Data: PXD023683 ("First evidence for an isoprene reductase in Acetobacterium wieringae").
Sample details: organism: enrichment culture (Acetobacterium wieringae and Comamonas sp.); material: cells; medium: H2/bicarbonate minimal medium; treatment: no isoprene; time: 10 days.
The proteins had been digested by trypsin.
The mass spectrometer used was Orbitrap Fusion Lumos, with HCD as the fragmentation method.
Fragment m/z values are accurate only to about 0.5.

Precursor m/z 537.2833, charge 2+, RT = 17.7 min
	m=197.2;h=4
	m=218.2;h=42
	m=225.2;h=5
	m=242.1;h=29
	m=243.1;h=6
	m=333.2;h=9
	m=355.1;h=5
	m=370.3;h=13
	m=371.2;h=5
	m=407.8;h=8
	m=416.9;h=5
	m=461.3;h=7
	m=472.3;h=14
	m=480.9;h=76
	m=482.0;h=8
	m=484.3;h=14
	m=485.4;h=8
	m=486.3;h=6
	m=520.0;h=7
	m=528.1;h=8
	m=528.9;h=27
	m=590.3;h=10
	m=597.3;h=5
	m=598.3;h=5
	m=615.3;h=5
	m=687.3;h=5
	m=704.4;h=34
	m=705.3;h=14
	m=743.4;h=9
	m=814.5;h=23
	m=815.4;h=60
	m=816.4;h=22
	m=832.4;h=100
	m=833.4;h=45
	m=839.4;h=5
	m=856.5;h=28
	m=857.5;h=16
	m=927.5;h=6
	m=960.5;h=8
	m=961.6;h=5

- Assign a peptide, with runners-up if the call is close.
  #1 LKQNEQDAK (prob. 99%)

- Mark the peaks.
  218.2 = y2; 225.2 = b2-NH3; 242.1 = b2; 333.2 = y3; 370.3 = b3; 407.8 = y7-H2O^2+; 416.9 = y7^2+; 461.3 = y4; 480.9 = y8^2+; 484.3 = b4; 590.3 = y5; 687.3 = y6-NH3; 704.4 = y6; 705.3 = y6 isotope; 814.5 = y7-H2O; 815.4 = y7-NH3; 816.4 = y7-NH3 isotope; 832.4 = y7; 833.4 = y7 isotope; 839.4 = b7-NH3; 856.5 = b7; 857.5 = b7 isotope; 927.5 = b8; 960.5 = y8; 961.6 = y8 isotope

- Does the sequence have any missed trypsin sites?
  1, after K2.

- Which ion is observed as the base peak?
  The peak at m/z 832.4 is y7: the last 7 residues (QNEQDAK), charge 1+.

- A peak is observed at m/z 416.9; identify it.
  m/z 416.9: y7^2+, the last 7 residues (QNEQDAK), charge 2+.

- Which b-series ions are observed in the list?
  b2, b3, b4, b7 and b8.